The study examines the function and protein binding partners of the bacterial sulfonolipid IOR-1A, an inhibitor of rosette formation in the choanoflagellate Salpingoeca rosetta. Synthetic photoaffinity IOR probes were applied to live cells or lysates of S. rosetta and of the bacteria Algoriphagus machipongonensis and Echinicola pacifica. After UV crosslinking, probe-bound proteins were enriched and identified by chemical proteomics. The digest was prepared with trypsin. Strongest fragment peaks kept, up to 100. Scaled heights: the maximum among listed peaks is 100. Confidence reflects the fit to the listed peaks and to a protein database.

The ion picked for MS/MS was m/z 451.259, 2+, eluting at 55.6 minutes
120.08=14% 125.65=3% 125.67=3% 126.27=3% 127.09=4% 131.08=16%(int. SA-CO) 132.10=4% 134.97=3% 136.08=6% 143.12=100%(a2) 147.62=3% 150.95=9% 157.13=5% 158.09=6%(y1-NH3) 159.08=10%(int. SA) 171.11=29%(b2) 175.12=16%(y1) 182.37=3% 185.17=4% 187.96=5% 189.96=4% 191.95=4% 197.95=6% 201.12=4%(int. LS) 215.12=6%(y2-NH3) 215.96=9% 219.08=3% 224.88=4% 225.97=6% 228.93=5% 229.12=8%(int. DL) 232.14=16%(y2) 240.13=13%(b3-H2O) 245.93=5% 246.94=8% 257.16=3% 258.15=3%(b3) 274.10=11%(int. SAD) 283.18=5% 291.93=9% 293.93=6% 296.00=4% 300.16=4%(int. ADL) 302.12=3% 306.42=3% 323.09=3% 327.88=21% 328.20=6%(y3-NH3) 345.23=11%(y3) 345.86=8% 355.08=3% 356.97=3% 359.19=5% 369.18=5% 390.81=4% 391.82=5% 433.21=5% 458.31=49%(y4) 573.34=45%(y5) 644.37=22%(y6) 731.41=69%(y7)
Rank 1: GLSADLLGR
How sure: high, 99%
Alternative assignments: nothing close
PTMs: none
Formula: C38H68N12O13
Monoisotopic mass: 900.5029 Da
Share of listed intensity explained: 67%
Bond coverage: 7 of 8
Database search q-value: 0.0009
Protein: DNA replication licensing factor MCM3 (PTSG_04316, F2U872)
Position in protein: 111-119
Precursor neutral mass: 900.503 Da